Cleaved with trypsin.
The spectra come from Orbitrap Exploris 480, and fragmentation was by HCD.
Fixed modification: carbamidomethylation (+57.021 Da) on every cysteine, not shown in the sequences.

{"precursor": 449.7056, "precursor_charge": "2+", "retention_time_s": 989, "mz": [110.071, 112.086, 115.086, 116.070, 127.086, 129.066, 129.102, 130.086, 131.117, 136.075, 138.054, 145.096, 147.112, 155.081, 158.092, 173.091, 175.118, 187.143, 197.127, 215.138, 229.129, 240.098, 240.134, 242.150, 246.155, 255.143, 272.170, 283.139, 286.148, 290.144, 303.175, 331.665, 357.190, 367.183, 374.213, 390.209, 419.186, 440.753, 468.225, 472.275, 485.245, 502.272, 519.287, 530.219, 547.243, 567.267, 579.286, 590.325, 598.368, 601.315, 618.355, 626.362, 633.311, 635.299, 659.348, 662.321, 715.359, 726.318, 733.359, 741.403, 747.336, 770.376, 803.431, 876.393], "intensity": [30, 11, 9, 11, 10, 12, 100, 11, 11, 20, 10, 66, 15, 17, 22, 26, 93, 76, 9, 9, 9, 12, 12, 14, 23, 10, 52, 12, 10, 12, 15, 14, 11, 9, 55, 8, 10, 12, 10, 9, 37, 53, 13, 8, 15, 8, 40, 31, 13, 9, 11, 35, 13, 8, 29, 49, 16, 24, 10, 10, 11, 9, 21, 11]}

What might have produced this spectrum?
TAM[Oxidation]EFQR (strong, 95%)

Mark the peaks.
112.086 immonium R-NH3, 145.096 a2+, 155.081 b2-H2O+, 158.092 y1-NH3+, 173.091 b2+, 175.118 y1+, 286.148 y2-NH3+, 290.144 y4++, 303.175 y2+, 579.286 y4+, 662.321 y5-CH4SO+, 726.318 y5+, 733.359 y6-CH4SO+

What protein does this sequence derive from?
SWI/SNF-related matrix-associated actin-dependent regulator of chromatin subfamily A member 1 (SMARCA1, P28370), residues 996 to 1002.

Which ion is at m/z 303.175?
The identity of the m/z 303.175 peak is y2+: the last 2 residues (QR), charge 1+.

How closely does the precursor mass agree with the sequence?
The m/z should be 449.7080 in theory, so the error is -5.3 ppm.

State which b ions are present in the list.
b2.